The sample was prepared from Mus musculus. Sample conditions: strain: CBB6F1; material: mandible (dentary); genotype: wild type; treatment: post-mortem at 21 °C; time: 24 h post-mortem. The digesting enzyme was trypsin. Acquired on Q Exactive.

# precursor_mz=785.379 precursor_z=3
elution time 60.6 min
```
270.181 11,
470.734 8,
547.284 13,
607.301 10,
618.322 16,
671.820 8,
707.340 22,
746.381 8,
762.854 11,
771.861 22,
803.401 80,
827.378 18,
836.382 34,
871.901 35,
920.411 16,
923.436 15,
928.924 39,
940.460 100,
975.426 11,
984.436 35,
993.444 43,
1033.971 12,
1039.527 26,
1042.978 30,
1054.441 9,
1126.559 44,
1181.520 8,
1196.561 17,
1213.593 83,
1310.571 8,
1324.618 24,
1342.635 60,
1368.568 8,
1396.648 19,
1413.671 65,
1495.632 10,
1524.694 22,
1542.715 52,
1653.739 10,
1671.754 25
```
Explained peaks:
| m/z | ion |
|---|---|
| 547.284 | y_5 |
| 618.322 | y_6 +A |
| 746.381 | y_7 +Q |
| 803.401 | y_8 +G |
| 940.460 | y_9 +H |
| 470.734 | y_9++ |
| 1039.527 | y_10 +V |
| 1126.559 | y_11 +S |
| 1213.593 | y_12 +S |
| 607.301 | y_12++ |
| 1342.635 | y_13 +E |
| 671.820 | y_13++ |
| 1413.671 | y_14 +A |
| 707.340 | y_14++ |
| 1542.715 | y_15 +E |
| 771.861 | y_15++ |
| 1671.754 | y_16 +E |
| 836.382 | y_16++ |
| 871.901 | y_17++ +A |
| 928.924 | y_18++ +N |
| 993.444 | y_19++ +E |
| 1042.978 | y_20++ +V |
| 270.181 | b_3 +VGI |
| 1196.561 | y_12-NH3 |
| 1324.618 | y_13-H2O |
| 1524.694 | y_15-H2O |
| 762.854 | y_15-H2O++ |
| 1653.739 | y_16-H2O |
| 827.378 | y_16-H2O++ |
| 920.411 | y_18-NH3++ |
| 984.436 | y_19-H2O++ |
| 1033.971 | y_20-H2O++ |
| 1396.648 | b_14-H2O |
Assignment: VGIVENAEEAESSVHGQAGQNTK
Confidence in the match: secure
Chemical formula: C96H156N30O39
Monoisotopic mass: 2353.1146 Da
Intensity explained: 94%
Source protein: Dentin sialophosphoprotein (Dspp, P97399)
Residues: 140-162
Neutral mass: 2353.115 Da
Specificity: one end was not made by the enzyme
Order taken from the database: V1-I3, G19-K23